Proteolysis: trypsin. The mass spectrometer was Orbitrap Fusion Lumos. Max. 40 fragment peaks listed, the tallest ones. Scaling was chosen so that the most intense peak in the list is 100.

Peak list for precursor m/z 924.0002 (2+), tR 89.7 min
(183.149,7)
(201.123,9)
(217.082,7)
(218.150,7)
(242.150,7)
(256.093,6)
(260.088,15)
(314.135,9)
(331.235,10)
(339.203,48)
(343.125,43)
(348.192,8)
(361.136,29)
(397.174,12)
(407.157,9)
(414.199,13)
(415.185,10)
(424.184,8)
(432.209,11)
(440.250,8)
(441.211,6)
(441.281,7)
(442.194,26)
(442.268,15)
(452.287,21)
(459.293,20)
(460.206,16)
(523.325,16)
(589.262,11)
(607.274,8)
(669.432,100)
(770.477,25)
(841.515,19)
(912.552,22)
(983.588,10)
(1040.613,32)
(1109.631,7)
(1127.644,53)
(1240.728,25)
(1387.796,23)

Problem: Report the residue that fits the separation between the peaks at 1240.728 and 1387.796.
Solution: Spacing 147.068 -> phenylalanine (F), residue mass 147.068.

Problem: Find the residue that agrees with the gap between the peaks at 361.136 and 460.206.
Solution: Measured gap 99.070 versus residue mass 99.068: a match to valine (V).

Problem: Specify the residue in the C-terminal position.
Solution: Lysine (K).

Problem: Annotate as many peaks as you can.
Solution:
* 218.150 = y2+
* 331.235 = y3+
* 459.293 = y4+
* 669.432 = y6+
* 770.477 = y7+
* 841.515 = y8+
* 912.552 = y9+
* 983.588 = y10+
* 1040.613 = y11+
* 1127.644 = y12+
* 1240.728 = y13+
* 1387.796 = y14+
* 260.088 = b3+
* 361.136 = b4+
* 460.206 = b5+
* 607.274 = b6+
* 201.123 = y2-NH3+
* 441.281 = y4-H2O+
* 442.268 = y4-NH3+
* 1109.631 = y12-H2O+
* 343.125 = b4-H2O+
* 442.194 = b5-H2O+
* 589.262 = b6-H2O+
* 432.209 = a5+
* 217.082 = internal-DT
* 242.150 = internal-IQ
* 339.203 = internal-PIQ
* 348.192 = internal-TVF
* 440.250 = internal-TPIQ
* 452.287 = internal-PIQL
* 523.325 = internal-PIQLA

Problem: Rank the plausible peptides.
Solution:
1) SGDTVFLSGAAATPIQLAK - near certain

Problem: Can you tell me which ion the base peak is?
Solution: What appears at m/z 669.432 is y6+, namely the last 6 residues (PIQLAK), charge 1+.

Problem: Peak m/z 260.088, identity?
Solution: The signal at m/z 260.088 is annotated b3+: the first 3 residues (SGD), charge 1+.

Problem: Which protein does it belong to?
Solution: Acetyl-CoA hydrolase/transferase N-terminal domain-containing protein (g.36013, A0A1B6F135, Cuerna arida), residues 67 to 85.